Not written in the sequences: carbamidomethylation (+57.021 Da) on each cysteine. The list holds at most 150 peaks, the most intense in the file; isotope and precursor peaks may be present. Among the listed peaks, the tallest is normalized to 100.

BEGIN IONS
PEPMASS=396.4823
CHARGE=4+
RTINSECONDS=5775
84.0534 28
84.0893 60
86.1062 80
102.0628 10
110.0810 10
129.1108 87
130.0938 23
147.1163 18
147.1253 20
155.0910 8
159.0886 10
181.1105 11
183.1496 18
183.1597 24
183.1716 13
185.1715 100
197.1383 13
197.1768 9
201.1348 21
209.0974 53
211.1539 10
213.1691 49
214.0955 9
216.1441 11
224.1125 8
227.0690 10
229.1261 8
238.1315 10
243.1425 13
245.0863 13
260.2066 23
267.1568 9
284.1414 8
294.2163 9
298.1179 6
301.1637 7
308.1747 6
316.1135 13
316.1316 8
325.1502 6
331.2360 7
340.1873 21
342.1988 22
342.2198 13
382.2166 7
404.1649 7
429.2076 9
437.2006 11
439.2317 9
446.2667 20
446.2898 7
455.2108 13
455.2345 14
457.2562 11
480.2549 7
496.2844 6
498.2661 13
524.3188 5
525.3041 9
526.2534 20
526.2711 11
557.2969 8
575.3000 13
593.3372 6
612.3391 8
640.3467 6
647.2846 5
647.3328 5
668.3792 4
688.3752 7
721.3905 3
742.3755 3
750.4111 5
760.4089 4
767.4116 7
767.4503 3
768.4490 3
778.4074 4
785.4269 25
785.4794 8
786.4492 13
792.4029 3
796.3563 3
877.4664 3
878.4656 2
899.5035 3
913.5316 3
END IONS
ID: LVEPGSSKPIEDALK (tentative, 45%); else LVEPGSSKPIEDAIK (tentative, 45%)
Observed mass: 1581.900 Da
Identified fragments (best match): y(3) +ALK 331.2360 | y(4) +D 446.2667 | y(5) +E 575.3000 | y(6) +I 688.3752 | y(7) +P 785.4269 | y(8) +K 913.5316 | y(11)+++ +GSS 382.2166 | b(3) +LVE 342.1988 | b(5) +PG 496.2844 | y(5)-H2O 557.2969 | y(7)-H2O 767.4116 | y(12)-H2O++ 612.3391 | b(9)-H2O 877.4664 | b(9)-H2O iso1 878.4656

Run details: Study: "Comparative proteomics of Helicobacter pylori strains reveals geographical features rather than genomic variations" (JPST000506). Sample details: organism: Helicobacter pylori. Proteolytic enzyme: trypsin.